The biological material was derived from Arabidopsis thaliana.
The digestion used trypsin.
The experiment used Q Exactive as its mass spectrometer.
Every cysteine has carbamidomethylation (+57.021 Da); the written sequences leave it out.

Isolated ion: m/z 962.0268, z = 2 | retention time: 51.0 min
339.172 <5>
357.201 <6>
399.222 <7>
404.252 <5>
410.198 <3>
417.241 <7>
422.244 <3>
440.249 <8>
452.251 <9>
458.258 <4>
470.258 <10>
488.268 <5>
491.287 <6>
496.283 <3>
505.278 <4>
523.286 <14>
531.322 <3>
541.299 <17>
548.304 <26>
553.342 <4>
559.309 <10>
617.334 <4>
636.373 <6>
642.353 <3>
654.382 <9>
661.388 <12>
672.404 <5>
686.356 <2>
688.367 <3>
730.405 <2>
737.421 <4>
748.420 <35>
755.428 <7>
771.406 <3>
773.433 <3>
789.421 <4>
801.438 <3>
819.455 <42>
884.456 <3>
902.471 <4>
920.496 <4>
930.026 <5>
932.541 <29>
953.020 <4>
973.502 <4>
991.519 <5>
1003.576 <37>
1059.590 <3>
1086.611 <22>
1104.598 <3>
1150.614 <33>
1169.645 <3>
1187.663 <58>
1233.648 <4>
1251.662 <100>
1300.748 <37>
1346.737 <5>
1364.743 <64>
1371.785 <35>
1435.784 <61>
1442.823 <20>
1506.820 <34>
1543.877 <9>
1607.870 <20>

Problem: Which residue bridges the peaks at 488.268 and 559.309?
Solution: Observed 71.041, residue mass 71.037, matched to alanine (A).

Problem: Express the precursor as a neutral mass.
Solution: 1922.039 Da, from (m/z − 1.00728) × 2.

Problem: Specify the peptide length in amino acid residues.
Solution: The peptide is 20 residues long.

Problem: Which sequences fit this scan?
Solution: TTLTAALTM[+15.9949]ALASIGSSVAK
P(correct): 0.99
Next best: nothing close

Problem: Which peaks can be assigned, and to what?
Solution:
m/z 404.252: y4
m/z 491.287: y5
m/z 548.304: y6
m/z 661.388: y7
m/z 748.420: y8
m/z 819.455: y9
m/z 932.541: y10
m/z 1003.576: y11
m/z 1150.614: y12
m/z 1251.662: y13
m/z 1364.743: y14
m/z 1435.784: y15
m/z 1506.820: y16
m/z 1607.870: y17
m/z 488.268: b5
m/z 559.309: b6
m/z 991.519: b10
m/z 1104.598: b11
m/z 730.405: y8-H2O
m/z 458.258: y10-NH3(2+)
m/z 1086.611: y12-CH4SO
m/z 1187.663: y13-CH4SO
m/z 1233.648: y13-H2O
m/z 617.334: y13-H2O(2+)
m/z 1300.748: y14-CH4SO
m/z 1346.737: y14-H2O
m/z 1371.785: y15-CH4SO
m/z 1442.823: y16-CH4SO
m/z 1543.877: y17-CH4SO
m/z 399.222: b4-H2O
m/z 470.258: b5-H2O
m/z 541.299: b6-H2O
m/z 654.382: b7-H2O
m/z 755.428: b8-H2O
m/z 902.471: b9-H2O
m/z 973.502: b10-H2O
m/z 930.026: parent-CH4SO(2+)
m/z 953.020: parent-H2O(2+)

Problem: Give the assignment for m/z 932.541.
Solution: Ion y10 is the peak at m/z 932.541: the last 10 residues (LASIGSSVAK), charge 1+.